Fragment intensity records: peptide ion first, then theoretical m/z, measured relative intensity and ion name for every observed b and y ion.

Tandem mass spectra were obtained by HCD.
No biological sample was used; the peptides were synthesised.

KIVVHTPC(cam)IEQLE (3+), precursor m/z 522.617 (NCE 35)
148.0604, 999 <y1+>;
242.1863, 40 <b2+>;
261.1445, 320 <y2+>;
339.7185, 10 <b6++>;
341.2547, 60 <b3+>;
440.3231, 50 <b4+>;
468.2602, 390 <b8++>;
524.8022, 360 <b9++>;
577.3820, 120 <b5+>;
589.3235, 460 <b10++>;
653.3528, 240 <b11++>;
678.4297, 170 <b6+>;
709.8948, 20 <b12++>;
935.5131, 90 <b8+>;
1048.5972, 60 <b9+>;
1177.6398, 130 <b10+>;
1305.6984, 30 <b11+>

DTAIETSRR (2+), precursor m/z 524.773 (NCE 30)
175.1190, 170 <y1+>;
217.0819, 60 <b2+>;
260.1535, 50 <y4++>;
288.1190, 90 <b3+>;
381.2169, 40 <y6++>;
401.2031, 20 <b4+>;
416.7354, 80 <y7++>;
467.2592, 999 <y8++>;
519.2997, 50 <y4+>;
648.3423, 80 <y5+>;
761.4265, 30 <y6+>;
832.4636, 20 <y7+>;
874.4265, 80 <b8+>

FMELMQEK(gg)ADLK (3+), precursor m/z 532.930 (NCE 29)
147.1128, 440 <y1+>;
260.1969, 999 <y2+>;
279.1162, 430 <b2+>;
344.7030, 20 <y5++>;
375.2238, 220 <y3+>;
408.1588, 480 <b3+>;
409.2243, 40 <y6++>;
446.2609, 460 <y4+>;
473.2536, 100 <y7++>;
521.2429, 430 <b4+>;
538.7739, 430 <y8++>;
595.3159, 240 <y9++>;
652.2833, 90 <b5+>;
659.8372, 250 <y10++>;
669.2969, 100 <b10++>;
688.3988, 519 <y5+>;
725.3574, 280 <y11++>;
780.3419, 80 <b6+>;
817.4414, 649 <y6+>;
945.5000, 509 <y7+>;
1076.5405, 390 <y8+>;
1189.6245, 70 <y9+>

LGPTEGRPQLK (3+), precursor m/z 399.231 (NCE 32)
147.1128, 370 <y1+>;
171.1128, 589 <b2+>;
260.1969, 160 <y2+>;
349.7190, 200 <y6++>;
414.2403, 280 <y7++>;
464.7642, 959 <y8++>;
468.7485, 30 <b9++>;
485.3082, 220 <y4+>;
513.2905, 779 <y9++>;
541.8013, 999 <y10++>;
698.4308, 639 <y6+>;
827.4734, 669 <y7+>;
928.5211, 939 <y8+>;
936.4897, 110 <b9+>

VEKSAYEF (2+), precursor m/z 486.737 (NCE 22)
166.0863, 999 <y1+>;
229.1183, 310 <b2+>;
295.1288, 100 <y2+>;
339.6765, 40 <b6++>;
357.2133, 20 <b3+>;
404.1978, 370 <b7++>;
444.2453, 20 <b4+>;
458.1922, 50 <y3+>;
515.2824, 70 <b5+>;
616.2613, 20 <y5+>;
678.3457, 250 <b6+>;
744.3563, 470 <y6+>;
807.3883, 659 <b7+>;
873.3989, 240 <y7+>

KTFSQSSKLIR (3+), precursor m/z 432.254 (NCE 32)
175.1190, 519 <y1+>;
230.1499, 40 <b2+>;
265.1947, 40 <y4++>;
288.2030, 220 <y2+>;
308.7107, 50 <y5++>;
352.2267, 100 <y6++>;
377.2183, 20 <b3+>;
401.2871, 559 <y3+>;
416.2560, 120 <y7++>;
459.7720, 609 <y8++>;
464.2504, 60 <b4+>;
529.3820, 300 <y4+>;
533.3062, 589 <y9++>;
583.8300, 519 <y10++>;
592.3090, 30 <b5+>;
616.4141, 440 <y5+>;
679.3409, 20 <b6+>;
703.4461, 999 <y6+>;
766.3730, 20 <b7+>;
831.5047, 330 <y7+>;
894.4680, 10 <b8+>;
918.5367, 739 <y8+>;
1065.6051, 30 <y9+>

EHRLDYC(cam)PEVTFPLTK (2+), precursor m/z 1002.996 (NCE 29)
147.1128, 80 <y1+>;
248.1605, 320 <y2+>;
458.2973, 999 <y4+>;
600.7587, 190 <b9++>;
605.3657, 140 <y5+>;
650.2930, 120 <b10++>;
651.3209, 190 <b5+>;
700.8168, 190 <b11++>;
706.4134, 130 <y6+>;
774.3510, 80 <b12++>;
814.3842, 90 <b6+>;
822.8774, 140 <b13++>;
929.9432, 110 <b15++>;
938.4747, 669 <y15++>;
974.4149, 170 <b7+>;
1031.5771, 110 <y9+>;
1200.5103, 120 <b9+>;
1299.5786, 190 <b10+>;
1354.6711, 70 <y11+>;
1547.6947, 599 <b12+>;
1757.8315, 70 <b14+>